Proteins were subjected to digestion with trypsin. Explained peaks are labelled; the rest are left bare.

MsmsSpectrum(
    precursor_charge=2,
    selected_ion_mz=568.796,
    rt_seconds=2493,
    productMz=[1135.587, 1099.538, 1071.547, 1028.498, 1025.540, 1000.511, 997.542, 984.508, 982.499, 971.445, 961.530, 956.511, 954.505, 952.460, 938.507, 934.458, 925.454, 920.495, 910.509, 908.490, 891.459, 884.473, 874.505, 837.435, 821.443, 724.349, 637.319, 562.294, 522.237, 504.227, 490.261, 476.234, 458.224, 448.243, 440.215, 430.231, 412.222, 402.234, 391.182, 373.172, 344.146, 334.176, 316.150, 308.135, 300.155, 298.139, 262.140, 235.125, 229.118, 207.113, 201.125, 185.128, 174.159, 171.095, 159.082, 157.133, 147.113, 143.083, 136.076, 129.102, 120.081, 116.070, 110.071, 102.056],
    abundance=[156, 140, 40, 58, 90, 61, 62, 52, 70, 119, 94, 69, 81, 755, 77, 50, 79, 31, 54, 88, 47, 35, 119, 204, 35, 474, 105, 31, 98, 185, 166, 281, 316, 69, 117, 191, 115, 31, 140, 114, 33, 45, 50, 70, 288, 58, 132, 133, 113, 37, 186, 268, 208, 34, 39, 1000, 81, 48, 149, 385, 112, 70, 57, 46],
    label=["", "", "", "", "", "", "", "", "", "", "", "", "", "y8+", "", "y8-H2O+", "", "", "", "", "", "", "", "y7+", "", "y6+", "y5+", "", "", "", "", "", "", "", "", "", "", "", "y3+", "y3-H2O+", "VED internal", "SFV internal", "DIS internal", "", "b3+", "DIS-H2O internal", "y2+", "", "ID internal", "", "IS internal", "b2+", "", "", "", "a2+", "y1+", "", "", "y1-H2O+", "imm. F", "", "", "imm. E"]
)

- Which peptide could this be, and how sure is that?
  AIDISFVEDK (confidence 99%)

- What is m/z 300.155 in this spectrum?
  m/z 300.155 corresponds to b3+, i.e. the first 3 residues (AID), charge 1+.

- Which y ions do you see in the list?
  y1, y2, y3, y5, y6, y7 and y8.

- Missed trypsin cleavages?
  Missed cleavages: none.